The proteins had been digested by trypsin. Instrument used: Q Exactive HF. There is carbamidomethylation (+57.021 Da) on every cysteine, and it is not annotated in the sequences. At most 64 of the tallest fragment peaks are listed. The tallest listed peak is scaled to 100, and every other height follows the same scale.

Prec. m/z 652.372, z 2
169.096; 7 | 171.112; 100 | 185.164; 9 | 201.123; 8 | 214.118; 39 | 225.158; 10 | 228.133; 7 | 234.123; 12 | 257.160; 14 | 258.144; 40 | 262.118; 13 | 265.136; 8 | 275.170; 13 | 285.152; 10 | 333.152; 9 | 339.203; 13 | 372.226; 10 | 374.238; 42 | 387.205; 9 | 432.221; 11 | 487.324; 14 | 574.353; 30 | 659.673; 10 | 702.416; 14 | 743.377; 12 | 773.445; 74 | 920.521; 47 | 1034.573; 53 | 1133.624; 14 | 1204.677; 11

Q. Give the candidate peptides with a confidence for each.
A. VAVNFAQSLVQK (confidence 99%)

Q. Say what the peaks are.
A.
mz,ion
171.112,b2
201.123,int. SL
214.118,int. VN
228.133,int. VQ
234.123,int. NF-CO
257.160,y2-H2O
258.144,y2-NH3
262.118,int. NF
275.170,y2
285.152,int. AVN
333.152,int. NFA
374.238,y3
432.221,int. AVNF
487.324,y4
574.353,y5
702.416,y6
773.445,y7
920.521,y8
1034.573,y9
1133.624,y10
1204.677,y11

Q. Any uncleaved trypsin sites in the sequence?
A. None were missed.

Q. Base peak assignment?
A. Ion: b2. m/z: 171.112. Corresponds to the first 2 residues (VA), charge 1+.

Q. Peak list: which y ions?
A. y2, y3, y4, y5, y6, y7, y8, y9, y10 and y11.